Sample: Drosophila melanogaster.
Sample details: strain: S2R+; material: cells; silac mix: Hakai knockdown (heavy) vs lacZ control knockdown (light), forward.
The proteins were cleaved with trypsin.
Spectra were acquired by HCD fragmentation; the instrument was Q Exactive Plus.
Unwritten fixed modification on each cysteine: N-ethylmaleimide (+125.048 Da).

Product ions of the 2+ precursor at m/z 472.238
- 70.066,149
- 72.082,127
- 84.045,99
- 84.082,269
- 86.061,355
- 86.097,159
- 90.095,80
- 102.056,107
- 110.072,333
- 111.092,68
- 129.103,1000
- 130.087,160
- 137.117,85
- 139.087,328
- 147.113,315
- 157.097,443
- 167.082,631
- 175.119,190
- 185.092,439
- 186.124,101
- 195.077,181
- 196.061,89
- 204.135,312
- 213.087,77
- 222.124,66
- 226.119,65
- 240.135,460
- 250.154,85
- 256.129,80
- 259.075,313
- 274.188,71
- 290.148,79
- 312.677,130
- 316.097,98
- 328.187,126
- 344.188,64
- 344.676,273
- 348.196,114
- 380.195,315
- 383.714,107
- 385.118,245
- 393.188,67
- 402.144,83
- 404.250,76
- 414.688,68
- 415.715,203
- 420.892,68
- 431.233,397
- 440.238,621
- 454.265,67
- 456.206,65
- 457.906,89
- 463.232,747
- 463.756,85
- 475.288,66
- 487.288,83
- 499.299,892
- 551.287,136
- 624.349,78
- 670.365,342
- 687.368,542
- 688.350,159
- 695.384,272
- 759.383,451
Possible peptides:
* (ac)-AAAHM(ox)SLGK: 0.85
Modifications: acetylation on the N-terminus and oxidation on M5 | Molecular formula: C39H66N12O13S | Calculated mass: 942.4593 Da | Protein: protein-serine/threonine phosphatase (PpD3, Q9VH81) | Measured neutral mass: 942.461 Da
Fragment ions: y1 147.113, y2 204.135, y4 404.250, y5 551.287, y6 688.350, y6(2+) 344.676, y7 759.383, y7(2+) 380.195, y8(2+) 415.715, b2 185.092, b3 256.129, b4 393.188, y1-H2O 129.103, y1-NH3 130.087, y2-H2O 186.124, y5-CH4SO 487.288, y6-CH4SO 624.349, y6-CH4SO(2+) 312.677, y7-CH4SO 695.384, y7-CH4SO(2+) 348.196, y8-CH4SO(2+) 383.714, b2-H2O 167.082, a1 86.061, a2 157.097, parent-CH4SO(2+) 440.238, parent-H2O(2+) 463.232, immonium K-NH3 84.082, immonium L/I 86.097, immonium H 110.072